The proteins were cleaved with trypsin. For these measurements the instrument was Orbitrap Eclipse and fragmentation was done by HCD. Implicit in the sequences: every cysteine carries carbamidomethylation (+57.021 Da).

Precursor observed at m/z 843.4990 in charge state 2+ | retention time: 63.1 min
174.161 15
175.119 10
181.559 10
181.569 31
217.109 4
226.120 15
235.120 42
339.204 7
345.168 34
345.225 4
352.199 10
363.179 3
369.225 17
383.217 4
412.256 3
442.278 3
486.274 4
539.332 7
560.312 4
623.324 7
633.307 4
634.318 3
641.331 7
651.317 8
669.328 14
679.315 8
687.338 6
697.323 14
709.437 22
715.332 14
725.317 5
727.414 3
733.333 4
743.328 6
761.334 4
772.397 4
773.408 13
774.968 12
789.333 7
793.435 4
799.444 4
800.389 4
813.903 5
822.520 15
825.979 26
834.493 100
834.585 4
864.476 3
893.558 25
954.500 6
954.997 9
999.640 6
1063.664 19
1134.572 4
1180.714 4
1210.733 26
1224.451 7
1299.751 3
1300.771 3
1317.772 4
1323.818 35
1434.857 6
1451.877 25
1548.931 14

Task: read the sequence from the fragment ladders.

The precursor sits at m/z 843.4990 with charge 2+, so the neutral mass is 1684.983 Da.

y ions: C-terminus first, starting mass water plus a proton (19.018):
y1 175.119: +156.101 = R
y3 369.225: +194.106 = possibly P + P
y? 539.332: +170.107 = maybe A + V, or G + L/I; order not shown
y? 709.437: +170.105 = maybe A + V, or G + L/I; order not shown
y? 822.520: +113.083 = L/I
y? 893.558: +71.038 = A
y? 1063.664: +170.106 = maybe A + V, or G + L/I; order not shown
y? 1210.733: +147.069 = F
y? 1323.818: +113.085 = L/I
y? 1451.877: +128.059 = Q
y? 1548.931: +97.054 = P
Last y ion to MH+: 137.06 = H

b-ion ladder, read starting at the N-terminus, from a single proton (1.007):
b2 235.120: +234.113 = maybe A + Y, or F + S, or H + P; order not shown
b3 363.179: +128.059 = Q
b? 793.435: +430.256 = unidentified residues
b? 864.476: +71.041 = A
b? 1317.772: +453.296 = unidentified residues
Last b ion to MH+ minus water: 350.21 = unidentified residues

Putting the steps together: HPQLF<170.106>AL<170.105><170.107><194.106>R. This is not a full sequence. Leu and Ile weigh the same, so both are written L.

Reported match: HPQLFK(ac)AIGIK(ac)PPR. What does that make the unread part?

170.106 Da is K(ac), whose residues add up to 170.106.
170.105 Da is GI, whose residues add up to 170.106.
170.107 Da is K(ac), whose residues add up to 170.106.
194.106 Da is PP, whose residues add up to 194.106.
Peptide mass: 1684.978 Da (calculated).

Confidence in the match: probable, 90%
Identified fragments:
prec-H2O++: 834.49
b2: 235.12
y11: 1323.82
b3-H2O: 345.17
y10: 1210.73
y8: 893.56
y12: 1451.88
y6: 709.44
y9: 1063.66
y3: 369.23
int(PQ): 226.12
y7: 822.52
y13: 1548.93
y13++: 774.97
y3-NH3: 352.20
y1: 175.12
int(PQL): 339.20
y4: 539.33
y12-NH3: 1434.86
b2-H2O: 217.11
b11: 1317.77
int(PQLF): 486.27
b6: 793.44
b7: 864.48
b3: 363.18
b11-H2O: 1299.75
int(K(ac)AIG): 412.26
int(PQLFK(ac)A): 727.41